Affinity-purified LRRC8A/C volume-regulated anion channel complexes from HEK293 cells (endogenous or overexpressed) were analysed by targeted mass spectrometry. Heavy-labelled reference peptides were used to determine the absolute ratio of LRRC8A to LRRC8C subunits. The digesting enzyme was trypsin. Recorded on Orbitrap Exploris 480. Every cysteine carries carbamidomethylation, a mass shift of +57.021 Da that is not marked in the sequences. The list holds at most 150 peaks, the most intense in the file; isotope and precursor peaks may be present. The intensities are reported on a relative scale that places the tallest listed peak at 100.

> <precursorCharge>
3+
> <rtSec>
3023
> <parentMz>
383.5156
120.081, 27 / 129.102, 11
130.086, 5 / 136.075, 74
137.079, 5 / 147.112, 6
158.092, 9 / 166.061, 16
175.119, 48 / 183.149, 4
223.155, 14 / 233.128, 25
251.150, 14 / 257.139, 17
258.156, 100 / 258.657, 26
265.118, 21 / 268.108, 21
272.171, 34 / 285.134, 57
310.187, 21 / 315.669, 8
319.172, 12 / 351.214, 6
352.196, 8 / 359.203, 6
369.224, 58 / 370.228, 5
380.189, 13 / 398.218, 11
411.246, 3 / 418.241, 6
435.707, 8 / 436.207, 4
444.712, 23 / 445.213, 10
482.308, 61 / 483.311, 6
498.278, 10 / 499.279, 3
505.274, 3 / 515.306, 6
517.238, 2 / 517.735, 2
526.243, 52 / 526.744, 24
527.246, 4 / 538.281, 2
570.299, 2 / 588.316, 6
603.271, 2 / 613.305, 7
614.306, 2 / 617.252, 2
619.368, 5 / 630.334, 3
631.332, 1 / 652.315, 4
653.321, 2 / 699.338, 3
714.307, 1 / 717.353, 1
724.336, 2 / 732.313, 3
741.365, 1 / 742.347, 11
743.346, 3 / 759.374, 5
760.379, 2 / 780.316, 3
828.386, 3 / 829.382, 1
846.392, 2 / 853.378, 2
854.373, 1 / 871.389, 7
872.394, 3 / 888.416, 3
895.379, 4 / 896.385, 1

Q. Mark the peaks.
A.
* 175.12 = y1 +R
* 272.17 = y2 +P
* 515.31 = y4 +SR
* 258.16 = y4^2
* 630.33 = y5 +D
* 315.67 = y5^2
* 759.37 = y6 +E
* 380.19 = y6^2
* 888.42 = y7 +E
* 444.71 = y7^2
* 526.24 = y8^2 +Y
* 158.09 = y1-NH3
* 411.25 = y3-NH3
* 498.28 = y4-NH3
* 613.31 = y5-NH3
* 741.37 = y6-H2O
* 742.35 = y6-NH3
* 871.39 = y7-NH3
* 435.71 = y7-H2O^2
* 517.24 = y8-H2O^2
* 517.74 = y8-NH3^2
* 233.13 = a2
* 136.08 = imm(Y)
* 137.08 = imm(Y) 13C
* 258.66 = y4^2 13C
* 436.21 = y7-H2O^2 13C
* 445.21 = y7^2 13C
* 499.28 = y4-NH3 13C
* 526.74 = y8^2 13C
* 527.25 = y8^2 13C2
* 614.31 = y5-NH3 13C
* 631.33 = y5 13C
* 743.35 = y6-NH3 13C
* 760.38 = y6 13C
* 872.39 = y7-NH3 13C

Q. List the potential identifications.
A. PYEEDSRPR [99%]

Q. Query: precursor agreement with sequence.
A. From the calculated m/z, 383.5159, an error of -0.7 ppm follows.

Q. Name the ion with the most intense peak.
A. m/z 258.156 is due to y4^2, that is, the last 4 residues (SRPR), charge 2+.

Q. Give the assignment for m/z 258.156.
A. m/z 258.156, ion y4^2, the last 4 residues (SRPR), charge 2+.